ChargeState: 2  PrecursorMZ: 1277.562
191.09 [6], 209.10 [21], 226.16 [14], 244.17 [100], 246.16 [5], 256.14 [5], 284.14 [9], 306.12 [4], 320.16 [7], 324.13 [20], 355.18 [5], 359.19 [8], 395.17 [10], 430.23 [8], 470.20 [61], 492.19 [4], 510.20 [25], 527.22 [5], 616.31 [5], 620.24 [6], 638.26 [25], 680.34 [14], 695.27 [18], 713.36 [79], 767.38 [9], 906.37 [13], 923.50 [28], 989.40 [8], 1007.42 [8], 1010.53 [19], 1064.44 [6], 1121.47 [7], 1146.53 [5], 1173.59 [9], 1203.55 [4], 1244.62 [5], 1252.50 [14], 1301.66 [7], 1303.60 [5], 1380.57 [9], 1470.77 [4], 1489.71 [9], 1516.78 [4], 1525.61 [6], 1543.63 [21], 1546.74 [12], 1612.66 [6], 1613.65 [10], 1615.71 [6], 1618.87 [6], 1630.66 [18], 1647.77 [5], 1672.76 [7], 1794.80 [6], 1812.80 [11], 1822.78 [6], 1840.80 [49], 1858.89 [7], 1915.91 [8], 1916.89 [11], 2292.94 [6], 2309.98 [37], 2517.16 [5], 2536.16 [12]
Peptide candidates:
* NYVASEEEQAQSMSHVSAQASPFG (possible)
Observed mass: 2553.109 Da
What each peak is: 320.16 y(3) | 1121.47 b(10) | 1615.71 y(16)-NH3

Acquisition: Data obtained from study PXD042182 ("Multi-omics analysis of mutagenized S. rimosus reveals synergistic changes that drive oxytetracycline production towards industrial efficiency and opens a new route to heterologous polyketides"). Species sampled: Streptomyces rimosus subsp. rimosus. Conditions of this sample: material: cells. The proteins were cleaved with trypsin. Data were collected on Q Exactive HF. The software merged each recognised isotope cluster into one peak at charge 1.